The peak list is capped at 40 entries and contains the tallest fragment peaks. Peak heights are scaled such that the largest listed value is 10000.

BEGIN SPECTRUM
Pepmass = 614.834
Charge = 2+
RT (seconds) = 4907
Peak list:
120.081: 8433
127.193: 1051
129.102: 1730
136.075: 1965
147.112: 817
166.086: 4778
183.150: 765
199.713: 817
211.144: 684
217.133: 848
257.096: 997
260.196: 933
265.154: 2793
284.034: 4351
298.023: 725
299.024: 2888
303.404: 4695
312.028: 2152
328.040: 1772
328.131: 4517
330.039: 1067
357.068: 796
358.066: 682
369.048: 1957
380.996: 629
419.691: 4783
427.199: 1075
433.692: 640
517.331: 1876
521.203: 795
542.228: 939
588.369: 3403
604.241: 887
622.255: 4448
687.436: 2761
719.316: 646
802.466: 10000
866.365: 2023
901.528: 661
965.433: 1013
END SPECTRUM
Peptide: C[Pyro-carbamidomethyl]LAVDVAGSLLK
Conf.: 75%
Identified fragments: 129.102 is y1-H2O | 147.112 is y1 | 257.096 is b2 | 260.196 is y2 | 328.131 is b3 | 427.199 is b4 | 517.331 is y5 | 542.228 is b5 | 588.369 is y6 | 687.436 is y7 | 802.466 is y8 | 901.528 is y9

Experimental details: Protein cleavage by trypsin. Fragmentation type: HCD.